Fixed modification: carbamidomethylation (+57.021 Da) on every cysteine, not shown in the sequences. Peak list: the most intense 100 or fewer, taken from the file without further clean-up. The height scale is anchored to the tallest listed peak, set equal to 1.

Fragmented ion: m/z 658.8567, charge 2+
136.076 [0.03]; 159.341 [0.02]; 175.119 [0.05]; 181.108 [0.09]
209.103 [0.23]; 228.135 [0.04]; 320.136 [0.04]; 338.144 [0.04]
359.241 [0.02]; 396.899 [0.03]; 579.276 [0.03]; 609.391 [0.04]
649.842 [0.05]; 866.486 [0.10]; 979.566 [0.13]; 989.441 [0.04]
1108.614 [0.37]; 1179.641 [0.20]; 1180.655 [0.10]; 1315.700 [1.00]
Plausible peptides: {"HAELQELHAIR": "confident, 99%"}
Formula: C57H93N19O17; Calculated mass: 1315.6997 Da; Precursor mass error: -0.6 ppm; Matched intensity: 50%; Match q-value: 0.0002; From protein: [histone H3]-trimethyl-L-lysine(4) demethylase (LOC113495873, A0A7E5VQQ5); Position in protein: 1101-1111; Protein's organism: Trichoplusia ni; Neutral mass: 1315.699 Da
Labelled peaks: y1+ (175.119), a2+ (181.108), b2+ (209.103), b3-H2O+ (320.136), b3+ (338.144), y3+ (359.241), y5+ (609.391), y7+ (866.486), y8+ (979.566), y9+ (1108.614), y10+ (1179.641)

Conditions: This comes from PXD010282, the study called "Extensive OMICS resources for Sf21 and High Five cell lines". Species in the dataset: Spodoptera frugiperda and Trichoplusia ni. Conditions of this sample: strain: High Five; material: cells; extract: tryptic peptides, high pH reversed-phase prefractionated; method: MaxQuant Andromeda peak list, HCD FTMS. The proteins underwent trypsin digestion. Fragments with a clear isotope pattern were recalculated as singly charged ions.